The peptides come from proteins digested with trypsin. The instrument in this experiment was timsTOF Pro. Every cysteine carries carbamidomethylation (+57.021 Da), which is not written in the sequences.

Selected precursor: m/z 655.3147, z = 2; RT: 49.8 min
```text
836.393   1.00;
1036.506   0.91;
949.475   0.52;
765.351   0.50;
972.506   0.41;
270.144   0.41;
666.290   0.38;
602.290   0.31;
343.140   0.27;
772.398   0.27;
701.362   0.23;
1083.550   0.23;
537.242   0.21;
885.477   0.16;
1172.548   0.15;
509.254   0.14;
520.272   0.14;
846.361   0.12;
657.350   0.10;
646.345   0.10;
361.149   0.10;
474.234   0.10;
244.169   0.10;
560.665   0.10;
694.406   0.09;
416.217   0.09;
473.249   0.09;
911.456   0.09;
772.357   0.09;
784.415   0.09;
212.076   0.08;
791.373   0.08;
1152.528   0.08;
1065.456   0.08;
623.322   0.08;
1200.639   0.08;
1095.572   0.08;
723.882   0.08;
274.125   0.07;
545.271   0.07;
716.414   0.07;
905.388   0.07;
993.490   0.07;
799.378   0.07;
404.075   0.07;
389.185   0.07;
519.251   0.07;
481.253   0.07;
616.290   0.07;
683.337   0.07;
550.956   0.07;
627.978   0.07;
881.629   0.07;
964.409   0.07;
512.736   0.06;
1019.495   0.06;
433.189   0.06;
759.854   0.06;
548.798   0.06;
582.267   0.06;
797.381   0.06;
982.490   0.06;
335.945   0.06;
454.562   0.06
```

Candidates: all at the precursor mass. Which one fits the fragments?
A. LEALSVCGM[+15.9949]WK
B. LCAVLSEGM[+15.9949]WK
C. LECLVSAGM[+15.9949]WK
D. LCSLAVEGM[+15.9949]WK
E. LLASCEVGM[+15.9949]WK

Answer: D
Per candidate, the matched b and y ions number 1 for A, 4 for B, 1 for C, 10 for D and 3 for E.

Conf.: almost certain, 99%
Annotation: 274.125 = b2, 343.140 = b3-H2O, 361.149 = b3, 473.249 = y4-CH4SO, 474.234 = b4, 537.242 = y4, 545.271 = b5, 602.290 = y5-CH4SO, 666.290 = y5, 765.351 = y6, 772.398 = y7-CH4SO, 836.393 = y7, 885.477 = y8-CH4SO, 949.475 = y8, 972.506 = y9-CH4SO, 1019.495 = y9-NH3, 1036.506 = y9